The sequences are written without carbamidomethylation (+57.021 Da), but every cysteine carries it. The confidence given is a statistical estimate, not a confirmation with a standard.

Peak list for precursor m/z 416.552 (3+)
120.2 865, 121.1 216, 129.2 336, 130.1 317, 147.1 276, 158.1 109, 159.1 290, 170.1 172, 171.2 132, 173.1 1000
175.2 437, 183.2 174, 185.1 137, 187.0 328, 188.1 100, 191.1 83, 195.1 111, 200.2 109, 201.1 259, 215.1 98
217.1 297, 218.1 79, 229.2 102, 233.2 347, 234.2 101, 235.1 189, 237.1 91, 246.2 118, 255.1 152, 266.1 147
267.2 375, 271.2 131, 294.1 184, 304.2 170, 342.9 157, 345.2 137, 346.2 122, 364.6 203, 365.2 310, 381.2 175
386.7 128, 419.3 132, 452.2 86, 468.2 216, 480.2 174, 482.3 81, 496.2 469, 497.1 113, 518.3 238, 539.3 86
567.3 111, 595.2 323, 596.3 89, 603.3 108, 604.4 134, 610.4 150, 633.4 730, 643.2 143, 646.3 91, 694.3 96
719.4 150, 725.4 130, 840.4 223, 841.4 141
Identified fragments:
m/z 120.2: F immonium
m/z 129.2: y1-H2O
m/z 147.1: y1
m/z 173.1: y3 2+
m/z 229.2: y2-NH3
m/z 233.2: a2
m/z 246.2: y2
m/z 345.2: y3
m/z 452.2: b8 2+
m/z 482.3: y4
m/z 539.3: y5
m/z 610.4: y6
m/z 725.4: y7
m/z 840.4: y8
m/z 841.4: y8 iso1
Assignment: IFFDDAGHVVK [high]
Modifications: none
Formula: C59H86N14O16
Calculated mass: 1246.6346 Da
Bonds covered: 8 of 10
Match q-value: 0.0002
Protein match: Transcriptional regulatory protein (MSMEG_4242, A0R031)
Protein positions: 57-67
Observed mass: 1246.634 Da
Order not fixed by the main ion series: I1-F3

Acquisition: The biological source of the sample is Mycolicibacterium smegmatis. The sample: material: whole cells; medium: Middlebrook 7H9; time: mid-exponential phase (OD600 0.8); genotype: nagA deletion mutant. enzyme=trypsin. The data come from Orbitrap Fusion. MS2 resolution: low (0.5 m/z tolerance).